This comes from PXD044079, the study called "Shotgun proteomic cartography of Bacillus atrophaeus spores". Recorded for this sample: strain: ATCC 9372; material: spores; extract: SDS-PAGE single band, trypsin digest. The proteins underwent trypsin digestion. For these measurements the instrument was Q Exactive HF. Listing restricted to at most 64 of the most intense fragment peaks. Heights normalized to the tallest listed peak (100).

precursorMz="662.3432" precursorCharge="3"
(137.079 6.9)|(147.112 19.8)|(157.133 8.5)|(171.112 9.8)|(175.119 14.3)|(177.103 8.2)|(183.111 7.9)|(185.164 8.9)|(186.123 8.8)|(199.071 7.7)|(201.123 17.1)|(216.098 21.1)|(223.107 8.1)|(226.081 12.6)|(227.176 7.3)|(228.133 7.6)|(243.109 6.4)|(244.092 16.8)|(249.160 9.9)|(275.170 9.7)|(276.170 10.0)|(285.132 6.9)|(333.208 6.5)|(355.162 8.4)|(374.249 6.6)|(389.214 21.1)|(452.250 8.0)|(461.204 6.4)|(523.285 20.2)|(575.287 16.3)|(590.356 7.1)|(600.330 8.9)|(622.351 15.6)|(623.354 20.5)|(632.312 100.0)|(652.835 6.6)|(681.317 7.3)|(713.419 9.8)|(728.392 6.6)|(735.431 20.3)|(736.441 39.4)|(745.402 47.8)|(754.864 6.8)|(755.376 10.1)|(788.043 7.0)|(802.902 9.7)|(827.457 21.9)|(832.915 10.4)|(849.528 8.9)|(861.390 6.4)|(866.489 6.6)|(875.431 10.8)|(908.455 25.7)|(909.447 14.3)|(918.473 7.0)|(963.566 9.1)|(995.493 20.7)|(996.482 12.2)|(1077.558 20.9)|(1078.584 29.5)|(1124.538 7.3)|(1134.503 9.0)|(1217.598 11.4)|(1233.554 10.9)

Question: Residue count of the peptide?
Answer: 17 residues.

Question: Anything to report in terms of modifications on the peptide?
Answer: No modifications to list.

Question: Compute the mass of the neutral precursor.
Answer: 1984.008 Da, found by subtracting 1.00728 from the m/z and multiplying the difference by 3.

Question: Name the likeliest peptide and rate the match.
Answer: VKSDLGLNYSYIGWNQK - confident

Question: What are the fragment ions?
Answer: y1 147.112 | y2 275.170 | y3 389.214 | y4 575.287 | b6 600.330 | y5 632.312 | b7 713.419 | y6 745.402 | b8 827.457 | y7 908.455 | y8 995.493 | b10 1077.558

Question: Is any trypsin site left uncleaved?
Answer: 1 missed: after K2.

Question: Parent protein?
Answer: AppA (BATR1942_03325, A0ABM5LVI0), residues 280 to 296.